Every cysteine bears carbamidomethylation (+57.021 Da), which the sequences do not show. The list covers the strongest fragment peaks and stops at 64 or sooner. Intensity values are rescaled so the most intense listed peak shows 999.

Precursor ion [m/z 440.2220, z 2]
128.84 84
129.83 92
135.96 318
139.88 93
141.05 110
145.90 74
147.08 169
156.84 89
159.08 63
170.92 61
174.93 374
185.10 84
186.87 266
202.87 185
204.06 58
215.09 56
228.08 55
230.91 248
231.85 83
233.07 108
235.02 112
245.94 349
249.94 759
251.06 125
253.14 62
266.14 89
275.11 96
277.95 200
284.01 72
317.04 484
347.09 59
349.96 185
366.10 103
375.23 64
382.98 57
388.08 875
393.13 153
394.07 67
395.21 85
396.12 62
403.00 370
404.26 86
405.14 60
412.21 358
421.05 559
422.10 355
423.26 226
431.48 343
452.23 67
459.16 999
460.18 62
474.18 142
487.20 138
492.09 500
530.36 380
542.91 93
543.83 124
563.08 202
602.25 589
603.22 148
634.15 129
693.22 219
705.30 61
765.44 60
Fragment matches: {"y(1)": 174.93, "y(2)": 245.94, "y(3)": 317.04, "y(4)": 388.08, "y(5)": 459.16, "y(6)": 530.36, "y(7)": 693.22, "y(7)++": 347.09, "b(2)": 186.87, "b(3)": 349.96, "b(4)": 421.05, "b(5)": 492.09, "b(6)": 563.08, "b(7)": 634.15, "b(8)": 705.30, "y(2)-H2O": 228.08, "b(4)-H2O": 403.00, "a(2)": 159.08, "immonium Y": 135.96, "y(5) M+1": 460.18}
Proposed peptide: ADYAAAAAR - 0.99
Mods: none | Elemental formula: C37H58N12O13 | Calculated mass: 878.4246 Da | Precursor error: +5.5 ppm | Explained intensity: 50% | Bond coverage: 7 of 8 | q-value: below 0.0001 | Protein's organism: Escherichia coli | Measured neutral mass: 878.429 Da | Order taken from the database: A1-D2

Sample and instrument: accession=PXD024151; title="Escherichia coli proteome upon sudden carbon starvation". Species: Escherichia coli. Conditions of this sample: material: cells. For digestion, trypsin was used. Fragmentation was carried out by CID, with LTQ Orbitrap Elite as the instrument. Fragments were measured at unit resolution, so match them within 0.5 m/z.